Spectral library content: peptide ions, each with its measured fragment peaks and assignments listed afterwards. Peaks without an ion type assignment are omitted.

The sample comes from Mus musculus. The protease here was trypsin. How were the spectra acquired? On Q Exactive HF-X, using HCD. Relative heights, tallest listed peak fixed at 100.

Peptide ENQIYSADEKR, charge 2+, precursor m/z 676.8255
101.07 12 imm(Q)
102.06 6 a1
136.08 5 imm(Y)
175.12 11 y1
226.08 21 b2-H2O
243.11 12 int(NQ)
244.09 12 b2
303.21 13 y2
354.14 35 b3-H2O
372.15 32 b3
432.25 9 y3
467.22 5 b4-H2O
485.23 6 b4
546.77 8 y9-NH3++
618.32 11 y5
705.35 39 y6
868.41 100 y7
981.49 32 y8
Confidence: high, 99%

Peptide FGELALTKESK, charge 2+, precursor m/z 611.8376
86.10 50 imm(L/I)
102.06 22 imm(E)
120.08 89 imm(F)
129.10 100 y1-H2O
130.09 17 y1-NH3
147.11 34 y1
177.10 16 a2
205.10 60 b2
234.14 39 y2
300.15 17 int(GEL)
306.14 8 a3
314.17 5 int(ELA)
334.14 75 b3
345.18 10 y3-H2O
363.19 12 y3
371.19 11 int(GELA)
419.23 7 a4
445.27 7 y8++
447.22 13 b4
472.27 9 int(LTKE)
490.26 5 a5
491.28 13 y4
500.79 8 y9-H2O++
509.79 7 y9++
518.26 12 b5
538.30 14 y10++
592.33 34 y5
602.83 6 precursor-H2O++
603.32 6 precursor-NH3++
705.41 42 y6
758.43 6 y7-H2O
776.45 72 y7
889.53 28 y8
1018.58 9 y9
1075.60 12 y10
1076.57 5 b10
Confidence: high, 99%

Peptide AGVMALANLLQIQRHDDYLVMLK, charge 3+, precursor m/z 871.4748
200.14 15 a3
203.09 14 int(MA)
203.12 7 int(VM-CO)
228.13 77 b3
231.12 8 int(VM)
260.20 17 y2
288.14 6 int(GVM)
299.17 26 int(LAN)
316.17 9 int(MAL)
331.18 8 a4
359.17 20 b4
391.24 35 y3
402.22 21 a5
430.21 28 b5
490.31 18 y4
543.30 11 b6
614.33 8 b7
709.38 11 y11++
765.91 9 y12++
766.45 24 y6
829.94 14 y13++
841.46 14 b9
881.48 11 y7
886.48 28 y14++
943.02 17 y15++
996.50 7 y8
1000.04 53 y16++
1005.52 9 b18++
1027.05 9 y17-NH3++
1035.56 100 y17++
1062.05 6 b19++
1062.56 9 b19++ iso1
1083.57 7 y18-NH3++
1092.11 78 y18++
1111.59 9 b20++
1127.63 75 y19++
1133.57 8 y9
1184.63 8 y20-NH3++
1193.15 42 y20++
1399.69 7 y11-H2O
1417.72 9 y11
Confidence: high, 99%

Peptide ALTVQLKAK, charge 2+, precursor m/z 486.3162
72.08 4 imm(V)
74.06 3 imm(T)
84.05 1 imm(Q-NH3)
84.08 5 imm(K-NH3)
86.10 33 imm(L/I)
101.07 4 imm(Q)
129.10 17 y1-H2O
130.09 6 y1-NH3
147.11 6 y1
157.13 100 a2
185.13 42 b2
187.14 3 int(LT-CO)
197.13 1 int(LT-H2O)
200.14 4 y2-H2O
201.12 11 y2-NH3
215.14 5 int(LT)
218.15 12 y2
228.13 4 int(VQ)
242.15 5 int(QL)
242.19 5 int(LK)
268.17 13 b3-H2O
286.18 13 b3
313.22 2 int(LKA)
329.18 12 int(TVQ)
341.22 3 int(VQL)
343.73 5 y6++
346.24 12 y3
367.24 4 b4-H2O
370.25 4 int(QLK)
394.26 14 y7++
441.28 3 int(QLKA)
441.79 5 y8-H2O++
442.27 6 int(LTVQ)
450.80 7 y8++
459.33 13 y4
477.31 11 precursor-H2O++
570.36 10 y5-NH3
587.39 21 y5
686.45 12 y6
787.50 26 y7
Confidence: high, 99%

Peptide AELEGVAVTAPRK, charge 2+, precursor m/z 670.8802
102.06 11 imm(E)
129.10 32 y1-H2O
130.09 10 y1-NH3
147.11 16 y1
173.09 43 a2
201.09 52 b2
300.15 11 int(LEG)
314.17 19 b3
400.27 10 y3
471.30 15 y4
500.23 11 b5
514.30 10 y10++
570.84 9 y11++
572.35 41 y5
599.30 10 b6
742.46 100 y7
841.52 12 y8
898.54 59 y9
1027.59 31 y10
Confidence: high, 99%

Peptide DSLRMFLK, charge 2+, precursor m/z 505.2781
84.08 62 imm(K-NH3)
86.10 83 imm(L/I)
88.04 4 a1
120.08 40 imm(F)
129.10 100 y1-H2O
130.09 69 y1-NH3
147.11 95 y1
175.07 6 a2
260.20 15 y2
288.15 4 a3
447.77 17 y7++
472.25 11 b4
496.76 5 precursor-NH3++
603.29 14 b5
722.37 11 a6
750.36 25 b6
835.45 14 a7
863.44 14 b7
Confidence: fairly high, 95%